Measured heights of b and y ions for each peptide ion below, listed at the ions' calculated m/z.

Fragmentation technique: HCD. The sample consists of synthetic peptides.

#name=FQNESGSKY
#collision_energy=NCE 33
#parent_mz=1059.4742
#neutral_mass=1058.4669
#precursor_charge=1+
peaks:
276.13 0.86 = b2; 310.18 0.33 = y2; 390.18 0.33 = b3; 397.21 0.19 = y3; 454.23 0.34 = y4; 519.22 0.35 = b4
541.26 1.00 = y5; 606.25 0.12 = b5; 663.27 0.07 = b6; 670.30 0.31 = y6; 750.31 0.16 = b7; 784.35 0.66 = y7
878.40 0.18 = b8; 912.41 0.11 = y8

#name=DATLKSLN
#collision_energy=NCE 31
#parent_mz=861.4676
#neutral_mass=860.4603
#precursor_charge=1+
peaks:
187.07 0.09 = b2; 288.12 1.00 = b3; 401.20 0.34 = b4; 461.27 0.45 = y4; 529.30 0.14 = b5; 574.36 0.09 = y5
616.33 0.56 = b6; 729.41 0.22 = b7

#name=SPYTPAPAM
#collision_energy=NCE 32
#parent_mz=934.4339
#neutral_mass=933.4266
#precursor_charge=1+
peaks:
185.09 0.10 = b2; 221.10 0.03 = y2; 318.15 1.00 = y3; 348.16 0.15 = b3; 389.19 0.12 = y4; 449.20 0.25 = b4
486.24 0.28 = y5; 546.26 0.03 = b5; 587.29 0.11 = y6; 617.29 0.10 = b6

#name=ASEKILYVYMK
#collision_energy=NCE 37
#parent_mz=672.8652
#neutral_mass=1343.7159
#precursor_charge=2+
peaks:
147.11 1.00 = y1; 159.08 0.16 = b2; 278.15 0.91 = y2; 288.12 0.06 = b3; 416.21 0.18 = b4; 441.22 0.84 = y3
529.30 0.45 = b5; 540.29 0.37 = y4; 637.35 0.04 = y10^2; 642.38 0.22 = b6; 703.35 0.40 = y5; 805.45 0.31 = b7
816.43 0.59 = y6; 904.51 0.29 = b8; 929.52 0.42 = y7; 1057.61 0.11 = y8

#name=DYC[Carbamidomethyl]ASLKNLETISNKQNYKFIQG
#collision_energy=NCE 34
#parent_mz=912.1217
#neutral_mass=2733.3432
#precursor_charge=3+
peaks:
204.10 1.00 = y2; 279.10 0.51 = b2; 317.18 0.29 = y3; 439.13 0.80 = b3; 464.25 0.06 = y4; 476.71 0.03 = b8^2
510.17 0.22 = b4; 533.26 0.07 = b9^2; 563.31 0.07 = y9^2; 592.35 0.19 = y5; 597.20 0.22 = b5; 597.78 0.06 = b10^2
620.33 0.04 = y10^2; 648.30 0.12 = b11^2; 663.84 0.06 = y11^2; 710.28 0.08 = b6; 748.36 0.02 = b13^2; 755.41 0.08 = y6
770.91 0.02 = y13^2; 835.43 0.04 = y14^2; 838.38 0.03 = b7; 869.45 0.09 = y7; 933.46 0.08 = b16^2; 952.42 0.13 = b8
990.48 0.06 = b17^2; 997.51 0.10 = y8; 1013.04 0.02 = y17^2; 1065.50 0.14 = b9; 1072.01 0.04 = b18^2; 1113.10 0.03 = y19^2
1125.61 0.06 = y9; 1136.06 0.04 = b19^2; 1148.62 0.02 = y20^2; 1194.55 0.11 = b10; 1209.59 0.03 = b20^2; 1239.65 0.02 = y10
1266.13 0.02 = b21^2; 1295.59 0.04 = b11; 1326.68 0.03 = y11

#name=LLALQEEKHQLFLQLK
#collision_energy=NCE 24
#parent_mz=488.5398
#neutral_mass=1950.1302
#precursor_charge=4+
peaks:
227.18 0.11 = b2; 298.21 0.01 = b3; 501.34 0.01 = y4; 513.81 0.01 = y8^2; 514.29 0.04 = y12^3; 551.98 0.12 = y13^3
575.66 1.00 = y14^3; 577.86 0.02 = y9^2; 595.83 0.02 = b10^2; 613.36 0.48 = y15^3; 642.38 0.02 = y10^2; 648.41 0.04 = y5
706.90 0.08 = y11^2; 761.49 0.02 = y6; 770.93 0.11 = y12^2; 827.47 0.04 = y13^2